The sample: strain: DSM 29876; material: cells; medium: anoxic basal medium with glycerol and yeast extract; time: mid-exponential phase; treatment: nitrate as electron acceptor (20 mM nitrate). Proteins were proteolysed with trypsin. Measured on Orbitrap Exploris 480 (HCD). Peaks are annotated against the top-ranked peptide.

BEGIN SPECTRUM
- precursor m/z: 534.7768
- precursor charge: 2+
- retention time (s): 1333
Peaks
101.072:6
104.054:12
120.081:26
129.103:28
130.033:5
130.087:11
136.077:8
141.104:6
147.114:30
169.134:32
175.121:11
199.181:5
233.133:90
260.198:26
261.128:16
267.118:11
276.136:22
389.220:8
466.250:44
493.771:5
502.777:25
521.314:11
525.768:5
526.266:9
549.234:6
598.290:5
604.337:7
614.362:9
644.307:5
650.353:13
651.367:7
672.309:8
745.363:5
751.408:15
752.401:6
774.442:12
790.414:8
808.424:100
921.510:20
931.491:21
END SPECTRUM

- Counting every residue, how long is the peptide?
  9 residues.

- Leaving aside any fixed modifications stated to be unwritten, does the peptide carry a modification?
  Yes (oxidation on M1).

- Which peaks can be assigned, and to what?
  y1 +K at 147.114, y2 +L at 260.198, y4 +NF at 521.314, y5 +E at 650.353, y6 +T at 751.408, y7 +G at 808.424, y8 +L at 921.510, b2 +M[Oxidation]L at 261.128, y1-H2O at 129.103, y1-NH3 at 130.087, y7-H2O at 790.414, b6-CH4SO at 598.290, a2 at 233.133, precursor-CH4SO^2 at 502.777, precursor-H2O^2 at 525.768, precursor-NH3^2 at 526.266, immonium M at 104.054, immonium F at 120.081

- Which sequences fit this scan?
  * M[Oxidation]LGTENFLK, 99%

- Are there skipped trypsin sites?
  No missed cleavages.

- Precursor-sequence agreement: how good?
  m/z calculated: 534.7733. Resulting error: +6.5 ppm.